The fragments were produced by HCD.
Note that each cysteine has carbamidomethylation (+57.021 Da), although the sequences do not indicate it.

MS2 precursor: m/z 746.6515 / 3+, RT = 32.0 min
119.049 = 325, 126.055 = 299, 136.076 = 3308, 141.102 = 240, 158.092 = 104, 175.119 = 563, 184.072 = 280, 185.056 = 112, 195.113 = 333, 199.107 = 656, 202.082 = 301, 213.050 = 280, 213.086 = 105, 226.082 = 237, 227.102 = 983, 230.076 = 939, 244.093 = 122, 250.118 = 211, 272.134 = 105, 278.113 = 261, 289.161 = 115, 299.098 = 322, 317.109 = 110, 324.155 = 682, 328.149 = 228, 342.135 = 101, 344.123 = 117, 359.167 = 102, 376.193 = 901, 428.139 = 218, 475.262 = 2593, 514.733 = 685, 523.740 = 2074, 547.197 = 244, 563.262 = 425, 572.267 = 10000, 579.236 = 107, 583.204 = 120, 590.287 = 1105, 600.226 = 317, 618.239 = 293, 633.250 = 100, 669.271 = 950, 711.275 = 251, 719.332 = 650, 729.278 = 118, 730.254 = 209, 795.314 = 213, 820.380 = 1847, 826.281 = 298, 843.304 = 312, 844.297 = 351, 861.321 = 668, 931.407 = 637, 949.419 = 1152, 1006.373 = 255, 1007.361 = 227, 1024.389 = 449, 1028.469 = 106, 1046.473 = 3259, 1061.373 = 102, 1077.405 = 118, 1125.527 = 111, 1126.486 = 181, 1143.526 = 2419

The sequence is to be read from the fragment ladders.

Precursor m/z = 746.6515, charge = 3+, neutral mass = 2236.933 Da.

y-ion series, C-terminus onward, starting at 19.018 (water plus a proton):
y1 175.119: +156.101 = R
y2 289.161: +114.042 = N
y3 376.193: +87.032 = S
y4 475.262: +99.069 = V
y5 590.287: +115.025 = D
y6 719.332: +129.045 = E
y7 820.380: +101.048 = T
y8 949.419: +129.039 = E
y9 1046.473: +97.054 = P
y10 1143.526: +97.053 = P
Delta mass, final y ion to intact peptide (MH+): 1094.41 = a stretch of undetermined residues

b ladder as read from the N-terminus, with a proton (1.007) as the base:
b2 230.076: +229.069 = perhaps D + N (order unknown)
b3 317.109: +87.033 = S
b5 547.197: +230.088 = perhaps E + T (order unknown)
b6 618.239: +71.042 = A
b8 861.321: +243.082 = perhaps D + Q, or E + N, or G + W (order unknown)
b9 1024.389: +163.068 = Y

Between the cleavages of b 1024.389 and y 1143.526, by the precursor mass: 71.03 = A

Together the steps give [gap 229.069]S[gap 230.088]A[gap 243.082]YAPPETEDVSNR, with each open stretch written as its mass.

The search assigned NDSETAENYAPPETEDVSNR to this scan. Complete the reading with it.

The gap of 229.069 is ND, calculated 229.070.
The gap of 230.088 is ET, calculated 230.090.
The gap of 243.082 is EN, calculated 243.086.
Total: 2236.936 Da calculated, 2236.933 Da from the precursor.

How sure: 99%
Assignments: imm. Y (136.076) | y1-NH3 (158.092) | y1 (175.119) | PP internal (195.113) | PE-CO internal (199.107) | a2 (202.082) | b2-NH3 (213.050) | EN-H2O internal (226.082) | PE internal (227.102) | b2 (230.076) | EN internal (244.093) | NY-CO internal (250.118) | y2-NH3 (272.134) | NY internal (278.113) | y2 (289.161) | b3-H2O (299.098) | b3 (317.109) | PPE internal (324.155) | PET internal (328.149) | y3-NH3 (359.167) | y3 (376.193) | b4-H2O (428.139) | y4 (475.262) | y9-H2O^2+ (514.733) | y9^2+ (523.740) | b5 (547.197) | y10-H2O^2+ (563.262) | y10^2+ (572.267) | y5 (590.287) | b6-H2O (600.226) | b6 (618.239) | PPETED internal (669.271) | y6 (719.332) | b7-NH3 (730.254) | y7 (820.380) | b8-H2O (843.304) | b8-NH3 (844.297) | b8 (861.321) | y8-H2O (931.407) | y8 (949.419) | b9-H2O (1006.373) | b9-NH3 (1007.361) | b9 (1024.389) | y9-H2O (1028.469) | y9 (1046.473) | b10-H2O (1077.405) | y10 (1143.526)